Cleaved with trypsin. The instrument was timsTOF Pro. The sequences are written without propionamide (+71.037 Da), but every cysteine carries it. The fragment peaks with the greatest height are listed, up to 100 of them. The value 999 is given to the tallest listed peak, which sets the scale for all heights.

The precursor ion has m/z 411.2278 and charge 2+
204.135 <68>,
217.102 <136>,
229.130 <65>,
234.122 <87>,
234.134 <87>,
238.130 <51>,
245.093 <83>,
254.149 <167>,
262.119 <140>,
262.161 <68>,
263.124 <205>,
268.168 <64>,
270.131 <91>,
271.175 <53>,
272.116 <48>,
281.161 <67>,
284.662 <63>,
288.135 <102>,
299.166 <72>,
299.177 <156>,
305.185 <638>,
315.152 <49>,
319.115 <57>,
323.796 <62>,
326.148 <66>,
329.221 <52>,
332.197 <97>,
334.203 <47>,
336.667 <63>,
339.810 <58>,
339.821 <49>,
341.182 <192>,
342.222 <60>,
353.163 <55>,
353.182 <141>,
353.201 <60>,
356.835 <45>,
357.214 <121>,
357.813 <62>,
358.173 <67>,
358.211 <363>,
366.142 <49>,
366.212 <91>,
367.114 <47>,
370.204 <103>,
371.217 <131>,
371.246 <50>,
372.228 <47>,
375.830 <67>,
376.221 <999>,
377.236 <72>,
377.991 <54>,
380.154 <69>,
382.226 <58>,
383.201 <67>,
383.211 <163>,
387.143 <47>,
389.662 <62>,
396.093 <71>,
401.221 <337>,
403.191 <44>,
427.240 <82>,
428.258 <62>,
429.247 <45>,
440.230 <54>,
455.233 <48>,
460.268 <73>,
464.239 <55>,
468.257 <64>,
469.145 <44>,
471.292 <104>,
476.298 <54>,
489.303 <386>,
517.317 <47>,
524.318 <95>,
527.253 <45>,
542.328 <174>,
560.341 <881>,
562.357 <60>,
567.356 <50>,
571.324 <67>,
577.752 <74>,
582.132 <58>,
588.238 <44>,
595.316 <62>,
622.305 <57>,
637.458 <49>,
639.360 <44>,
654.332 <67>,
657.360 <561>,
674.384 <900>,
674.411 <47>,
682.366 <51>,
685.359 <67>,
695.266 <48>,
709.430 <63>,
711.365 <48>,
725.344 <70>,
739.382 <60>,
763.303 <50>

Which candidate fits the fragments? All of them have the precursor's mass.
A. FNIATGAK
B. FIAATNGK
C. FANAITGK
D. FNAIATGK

D, FNAIATGK. The matched b and y ions number 4 for A, 3 for B, 4 for C and 7 for D.

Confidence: high
Fragment matches:
204.14 → y2
234.12 → a2
245.09 → b2-NH3
262.12 → b2
305.19 → y3
357.21 → AIAT internal
358.21 → y4-H2O
376.22 → y4
471.29 → y5-H2O
489.30 → y5
542.33 → y6-H2O
560.34 → y6
657.36 → y7-NH3
674.38 → y7